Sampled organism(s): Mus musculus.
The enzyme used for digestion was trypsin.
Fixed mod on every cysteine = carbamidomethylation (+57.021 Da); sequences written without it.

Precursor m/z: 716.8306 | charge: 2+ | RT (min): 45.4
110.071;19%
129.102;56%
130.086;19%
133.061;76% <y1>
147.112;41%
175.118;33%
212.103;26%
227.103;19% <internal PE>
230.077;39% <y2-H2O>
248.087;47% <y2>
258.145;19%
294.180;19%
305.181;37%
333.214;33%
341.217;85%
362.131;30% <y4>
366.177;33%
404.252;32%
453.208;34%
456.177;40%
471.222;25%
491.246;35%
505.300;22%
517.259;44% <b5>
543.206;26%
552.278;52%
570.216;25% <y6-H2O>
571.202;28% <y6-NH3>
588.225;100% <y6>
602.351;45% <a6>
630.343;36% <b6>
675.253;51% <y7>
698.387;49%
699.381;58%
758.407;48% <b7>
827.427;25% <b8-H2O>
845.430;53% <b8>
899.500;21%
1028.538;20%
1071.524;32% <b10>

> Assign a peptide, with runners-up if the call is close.
KSSVDIQSPEGGDN - very strong

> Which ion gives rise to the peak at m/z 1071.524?
m/z 1071.524 is identified as b10, representing the first 10 residues (KSSVDIQSPE), charge 1+.